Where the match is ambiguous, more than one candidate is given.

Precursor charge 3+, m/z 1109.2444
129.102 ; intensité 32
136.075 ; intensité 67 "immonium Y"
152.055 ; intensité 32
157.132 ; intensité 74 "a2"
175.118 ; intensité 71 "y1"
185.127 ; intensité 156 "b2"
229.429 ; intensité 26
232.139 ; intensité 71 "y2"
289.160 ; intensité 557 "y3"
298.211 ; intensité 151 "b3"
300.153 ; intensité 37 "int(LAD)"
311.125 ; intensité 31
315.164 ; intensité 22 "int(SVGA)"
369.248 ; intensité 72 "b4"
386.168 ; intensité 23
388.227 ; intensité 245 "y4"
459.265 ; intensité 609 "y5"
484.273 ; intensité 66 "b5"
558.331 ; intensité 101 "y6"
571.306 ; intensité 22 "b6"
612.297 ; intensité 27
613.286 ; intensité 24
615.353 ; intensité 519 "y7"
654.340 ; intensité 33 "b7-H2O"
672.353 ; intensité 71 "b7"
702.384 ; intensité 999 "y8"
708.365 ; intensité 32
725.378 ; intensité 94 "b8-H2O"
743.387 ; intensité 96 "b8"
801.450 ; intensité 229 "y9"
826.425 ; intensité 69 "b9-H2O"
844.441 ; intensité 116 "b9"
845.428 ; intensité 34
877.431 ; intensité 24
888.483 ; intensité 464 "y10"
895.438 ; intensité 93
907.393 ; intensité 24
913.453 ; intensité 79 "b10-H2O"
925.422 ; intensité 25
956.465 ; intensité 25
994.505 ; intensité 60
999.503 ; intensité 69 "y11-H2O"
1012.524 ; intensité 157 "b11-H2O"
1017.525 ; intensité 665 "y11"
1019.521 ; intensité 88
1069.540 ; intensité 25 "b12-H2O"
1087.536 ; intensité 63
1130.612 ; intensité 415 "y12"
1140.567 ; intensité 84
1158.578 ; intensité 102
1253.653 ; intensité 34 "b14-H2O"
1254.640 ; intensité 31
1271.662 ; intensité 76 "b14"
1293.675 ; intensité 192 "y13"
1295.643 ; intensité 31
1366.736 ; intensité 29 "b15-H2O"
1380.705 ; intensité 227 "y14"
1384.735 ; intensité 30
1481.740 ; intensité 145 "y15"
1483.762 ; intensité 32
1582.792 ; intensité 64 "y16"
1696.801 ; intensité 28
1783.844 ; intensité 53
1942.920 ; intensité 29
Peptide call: ALLADSTATSVGALLGTSNTTSYIESVSGVAVGGR (near certain, 99%)
Mods: none
Molecular formula: C141H237N39O53
Theoretical neutral mass: 3324.7049 Da
Precursor error: +1.9 ppm
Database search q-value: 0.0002
From protein: Xanthine/uracil permease family protein (VC_2278, Q9KPT4)
Location: 281-315
Organism: Vibrio cholerae
Precursor neutral mass: 3324.711 Da
Residues the ladder does not order: A1-L2, S10-L14, L15-N19

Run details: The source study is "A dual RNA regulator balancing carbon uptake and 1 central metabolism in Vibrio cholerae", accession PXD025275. Sample origin: Vibrio cholerae O1 biovar El Tor str. N16961. Recorded for this sample: material: cell lysate immunoprecipitate; genotype: wild type with SPA-tagged vcdP over-expression plasmid; treatment: anti-FLAG pull-down; medium: LB; time: mid-log phase. enzyme=trypsin. Acquired on Q Exactive Plus with HCD.